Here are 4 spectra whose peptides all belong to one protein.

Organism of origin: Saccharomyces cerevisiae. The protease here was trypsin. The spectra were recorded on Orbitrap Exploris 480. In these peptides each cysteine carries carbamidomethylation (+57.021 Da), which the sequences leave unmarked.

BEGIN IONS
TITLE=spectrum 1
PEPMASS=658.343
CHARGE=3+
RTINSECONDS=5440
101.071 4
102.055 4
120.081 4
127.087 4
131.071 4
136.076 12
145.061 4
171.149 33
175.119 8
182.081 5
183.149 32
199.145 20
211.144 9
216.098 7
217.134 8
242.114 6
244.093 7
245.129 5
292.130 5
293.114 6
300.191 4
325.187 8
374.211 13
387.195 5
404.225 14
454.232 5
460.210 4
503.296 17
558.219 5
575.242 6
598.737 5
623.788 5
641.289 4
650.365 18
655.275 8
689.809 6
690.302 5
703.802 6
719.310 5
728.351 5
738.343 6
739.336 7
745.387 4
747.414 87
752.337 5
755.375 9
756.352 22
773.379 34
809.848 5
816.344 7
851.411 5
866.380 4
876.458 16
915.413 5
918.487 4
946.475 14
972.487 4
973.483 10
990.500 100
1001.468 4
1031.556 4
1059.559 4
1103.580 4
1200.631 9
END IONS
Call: VVTNSTGNPINEPFVTQR
Chance of being right: 0.99
Could also be: none close
Fragment matches: 175.12 = y1+, 404.23 = y3+, 503.30 = y4+, 650.37 = y5+, 747.41 = y6+, 374.21 = y6++, 876.46 = y7+, 990.50 = y8+, 1103.58 = y9+, 1200.63 = y10+, 199.15 = b2+, 300.19 = b3+, 773.38 = b8+, 387.20 = y3-NH3+, 972.49 = y8-H2O+, 973.48 = y8-NH3+, 755.38 = b8-H2O+, 756.35 = b8-NH3+, 171.15 = a2+, 745.39 = a8+, 183.15 = int. PI-CO, 211.14 = int. PI, 216.10 = int. TN, 217.13 = int. PF-CO, 244.09 = int. NE, 245.13 = int. PF, 325.19 = int. NPI, 454.23 = int. PINE, 101.07 = immonium Q, 102.06 = immonium E, 120.08 = immonium F

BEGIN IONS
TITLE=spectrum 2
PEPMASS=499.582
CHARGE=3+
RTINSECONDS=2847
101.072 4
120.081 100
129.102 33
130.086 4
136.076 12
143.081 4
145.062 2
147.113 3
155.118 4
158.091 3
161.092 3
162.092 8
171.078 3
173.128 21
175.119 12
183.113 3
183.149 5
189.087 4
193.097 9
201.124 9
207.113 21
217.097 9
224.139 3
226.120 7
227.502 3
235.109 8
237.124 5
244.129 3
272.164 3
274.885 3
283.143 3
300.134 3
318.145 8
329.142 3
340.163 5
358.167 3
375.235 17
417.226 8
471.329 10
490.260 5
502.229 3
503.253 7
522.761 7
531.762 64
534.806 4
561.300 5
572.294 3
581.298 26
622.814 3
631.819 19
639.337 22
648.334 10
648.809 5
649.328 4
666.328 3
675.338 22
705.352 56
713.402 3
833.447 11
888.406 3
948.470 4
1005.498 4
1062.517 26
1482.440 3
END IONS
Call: FSTVGGDKGSADTVR
Chance of being right: 0.99
Could also be: none close
Fragment matches: 175.12 = y1+, 375.24 = y3+, 490.26 = y4+, 561.30 = y5+, 648.33 = y6+, 705.35 = y7+, 833.45 = y8+, 417.23 = y8++, 948.47 = y9+, 1005.50 = y10+, 503.25 = y10++, 1062.52 = y11+, 531.76 = y11++, 581.30 = y12++, 631.82 = y13++, 675.34 = y14++, 235.11 = b2+, 158.09 = y1-NH3+, 237.12 = y4-NH3++, 522.76 = y11-H2O++, 572.29 = y12-H2O++, 622.81 = y13-H2O++, 666.33 = y14-H2O++, 217.10 = b2-H2O+, 318.15 = b3-H2O+, 207.11 = a2+, 145.06 = int. GS, 161.09 = int. ST-CO, 171.08 = int. ST-H2O, 173.13 = int. TV-CO, 183.11 = int. TV-H2O, 189.09 = int. ST, 201.12 = int. TV, 244.13 = int. DK, 120.08 = immonium F

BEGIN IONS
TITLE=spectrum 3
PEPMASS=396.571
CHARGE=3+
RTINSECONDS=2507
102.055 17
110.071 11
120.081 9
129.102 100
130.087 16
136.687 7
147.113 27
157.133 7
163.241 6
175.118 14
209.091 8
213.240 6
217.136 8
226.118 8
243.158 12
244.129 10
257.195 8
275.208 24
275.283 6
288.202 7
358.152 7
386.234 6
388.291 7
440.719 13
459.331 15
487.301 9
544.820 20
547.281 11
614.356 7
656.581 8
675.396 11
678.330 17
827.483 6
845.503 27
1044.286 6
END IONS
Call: VDKGLSEAIKK
Chance of being right: 0.99
Could also be: none close
Fragment matches: 147.11 = y1+, 275.21 = y2+, 388.29 = y3+, 459.33 = y4+, 675.40 = y6+, 845.50 = y8+, 487.30 = y9++, 544.82 = y10++, 129.10 = y1-H2O+, 130.09 = y1-NH3+, 257.20 = y2-H2O+, 386.23 = y7-NH3++, 827.48 = y8-H2O+, 102.06 = immonium E

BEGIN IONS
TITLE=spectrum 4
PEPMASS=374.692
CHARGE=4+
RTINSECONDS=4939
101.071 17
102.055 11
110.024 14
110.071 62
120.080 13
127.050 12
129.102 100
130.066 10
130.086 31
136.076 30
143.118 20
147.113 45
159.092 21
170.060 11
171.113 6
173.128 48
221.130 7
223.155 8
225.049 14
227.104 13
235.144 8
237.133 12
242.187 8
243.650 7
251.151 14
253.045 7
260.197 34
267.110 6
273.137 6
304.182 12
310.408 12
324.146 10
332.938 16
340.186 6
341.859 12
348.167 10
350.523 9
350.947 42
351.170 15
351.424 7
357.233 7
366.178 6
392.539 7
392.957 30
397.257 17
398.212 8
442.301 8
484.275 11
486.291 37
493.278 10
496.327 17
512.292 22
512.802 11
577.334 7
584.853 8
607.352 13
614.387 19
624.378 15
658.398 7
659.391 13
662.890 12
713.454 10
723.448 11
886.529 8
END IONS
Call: NGDWHYVQVHIK
Chance of being right: 0.99
Could also be: none close
Fragment matches: 147.11 = y1+, 260.20 = y2+, 397.26 = y3+, 496.33 = y4+, 624.38 = y5+, 723.45 = y6+, 886.53 = y7+, 512.29 = y8++, 341.86 = y8+++, 129.10 = y1-H2O+, 130.09 = y1-NH3+, 242.19 = y2-H2O+, 607.35 = y5-NH3+, 304.18 = y5-NH3++, 101.07 = immonium Q, 110.07 = immonium H, 136.08 = immonium Y, 159.09 = immonium W

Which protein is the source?
Peroxisomal catalase A (CTA1, P15202).

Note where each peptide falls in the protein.
VVTNSTGNPINEPFVTQR (21-38), FSTVGGDKGSADTVR (108-122), NGDWHYVQVHIK (223-234), VDKGLSEAIKK (489-499).

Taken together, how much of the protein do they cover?
Together they cover 56 out of 515 residues (11%).